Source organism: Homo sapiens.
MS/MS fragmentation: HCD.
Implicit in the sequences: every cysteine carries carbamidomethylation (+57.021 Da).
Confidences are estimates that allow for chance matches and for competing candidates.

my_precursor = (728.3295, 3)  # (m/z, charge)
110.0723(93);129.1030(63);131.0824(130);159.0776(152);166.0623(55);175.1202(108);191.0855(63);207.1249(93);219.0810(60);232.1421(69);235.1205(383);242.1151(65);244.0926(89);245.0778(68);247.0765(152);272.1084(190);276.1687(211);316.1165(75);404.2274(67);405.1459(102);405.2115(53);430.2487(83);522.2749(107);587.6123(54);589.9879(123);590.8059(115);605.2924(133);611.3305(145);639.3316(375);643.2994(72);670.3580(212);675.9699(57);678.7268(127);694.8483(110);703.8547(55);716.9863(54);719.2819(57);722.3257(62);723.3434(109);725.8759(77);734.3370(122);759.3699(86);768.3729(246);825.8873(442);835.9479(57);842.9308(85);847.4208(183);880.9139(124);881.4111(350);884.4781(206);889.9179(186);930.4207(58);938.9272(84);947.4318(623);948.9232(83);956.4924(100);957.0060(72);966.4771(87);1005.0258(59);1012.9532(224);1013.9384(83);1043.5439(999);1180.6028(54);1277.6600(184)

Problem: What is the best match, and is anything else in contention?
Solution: GTMDQDEEPHPVLEAEETR
Chance of being right: 0.99
Competing matches: none close

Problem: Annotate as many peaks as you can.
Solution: imm H (110.0723), a2 (131.0824), b2 (159.0776), y1 (175.1202), PH-CO internal (207.1249), MD-CO internal (219.0810), PH internal (235.1205), DQ internal (244.0926), DE internal (245.0778), MD internal (247.0765), b3-H2O (272.1084), y2 (276.1687), b4 (405.1459), y3 (405.2115), y9++ (522.2749), y10++ (590.8059), y5 (605.2924), y11++ (639.3316), y12-H2O++ (694.8483), y12++ (703.8547), parent-H2O+++ (722.3257), y6 (734.3370), y13-H2O++ (759.3699), y13++ (768.3729), y14++ (825.8873), y7 (847.4208), y15-H2O++ (880.9139), y15-NH3++ (881.4111), y15++ (889.9179), y16-NH3++ (938.9272), y16++ (947.4318), y17++ (1012.9532), y9 (1043.5439), y10 (1180.6028), y11 (1277.6600)

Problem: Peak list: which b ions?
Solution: b2 and b4.